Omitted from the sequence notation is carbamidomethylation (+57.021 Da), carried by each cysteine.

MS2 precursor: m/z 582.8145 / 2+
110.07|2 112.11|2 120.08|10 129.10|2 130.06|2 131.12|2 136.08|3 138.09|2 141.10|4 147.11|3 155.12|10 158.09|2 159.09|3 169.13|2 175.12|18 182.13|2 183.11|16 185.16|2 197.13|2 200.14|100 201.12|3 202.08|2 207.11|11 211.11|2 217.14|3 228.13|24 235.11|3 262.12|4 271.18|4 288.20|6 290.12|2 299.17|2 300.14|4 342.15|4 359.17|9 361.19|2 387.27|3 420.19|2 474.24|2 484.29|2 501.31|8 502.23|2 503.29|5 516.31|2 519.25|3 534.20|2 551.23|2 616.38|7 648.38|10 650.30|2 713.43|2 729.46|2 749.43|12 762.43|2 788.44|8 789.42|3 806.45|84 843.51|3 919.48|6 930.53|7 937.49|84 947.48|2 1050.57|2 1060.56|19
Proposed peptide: NLMGTFNVIR, 0.99
PTMs: none | Elemental formula: C51H85N15O14S | Mass error: +2.0 ppm | Backbone bonds with an ion: 9 of 9 | From protein: 3-hydroxyacyl-CoA dehydrogenase type-2 (HSD17B10, Q99714) | Position in protein: 121-130 | Protein's organism: Homo sapiens
Matched peaks:
ion	m/z
a2	200.14
y8	937.49
y7	806.45
b2	228.13
y1	175.12
y6	749.43
imm F	120.08
y5	648.38
b3	359.17
y4	501.31
y7-H2O	788.44
y2	288.20
y8-H2O	919.48
b3-NH3	342.15
y2-NH3	271.18
internal-FN	262.12
y3	387.27
y7-NH3	789.42
y4-NH3	484.29
b2-NH3	211.11
y1-NH3	158.09
internal-GTFN	420.19
internal-FNV	361.19
internal-MGT	290.12
y9	1050.57

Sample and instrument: The sample was taken from Homo sapiens. Sample conditions: clinical group: histologically normal; time: adult; material: B cells; extract: basic reversed-phase peptide fractionation; method: basic reversed-phase fractionation, LTQ Orbitrap Elite; fraction: 02. For these spectra the fragmentation method was HCD.